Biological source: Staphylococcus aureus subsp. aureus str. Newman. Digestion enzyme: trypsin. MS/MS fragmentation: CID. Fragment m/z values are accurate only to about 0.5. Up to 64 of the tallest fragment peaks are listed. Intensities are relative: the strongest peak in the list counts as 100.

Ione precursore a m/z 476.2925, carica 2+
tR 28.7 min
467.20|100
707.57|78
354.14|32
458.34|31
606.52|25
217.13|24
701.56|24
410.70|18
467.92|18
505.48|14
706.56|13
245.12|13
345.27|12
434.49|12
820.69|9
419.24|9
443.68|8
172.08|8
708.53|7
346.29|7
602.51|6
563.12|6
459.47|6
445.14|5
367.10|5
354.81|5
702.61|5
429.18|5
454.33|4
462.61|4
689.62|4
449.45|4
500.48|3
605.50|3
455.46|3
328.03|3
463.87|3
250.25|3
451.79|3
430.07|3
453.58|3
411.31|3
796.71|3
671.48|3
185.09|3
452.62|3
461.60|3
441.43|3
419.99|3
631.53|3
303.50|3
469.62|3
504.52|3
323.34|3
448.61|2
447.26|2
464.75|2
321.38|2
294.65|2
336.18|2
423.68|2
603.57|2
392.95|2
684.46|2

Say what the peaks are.
321.38 [y2 +K[Label:13C(6)15N(2)]R[Label:13C(6)15N(4)]]; 434.49 [y3 +I]; 505.48 [y4 +A]; 606.52 [y5 +T]; 707.57 [y6 +T]; 354.14 [y6++]; 820.69 [y7 +L]; 245.12 [b2 +ML]; 447.26 [b4 +TT]; 631.53 [b6 +AI]; 689.62 [y6-H2O]; 217.13 [a2]; 467.20 [parent-H2O++]; 708.53 [y6 13C]

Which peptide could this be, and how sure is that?
MLTTAIK[Label:13C(6)15N(2)]R[Label:13C(6)15N(4)] (99%)

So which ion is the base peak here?
The peak at m/z 467.20 is parent-H2O++: the whole peptide after loss of water.

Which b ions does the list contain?
b2, b4 and b6.

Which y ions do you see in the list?
y2, y3, y4, y5, y6 and y7.

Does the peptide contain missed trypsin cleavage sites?
Missed sites: 0.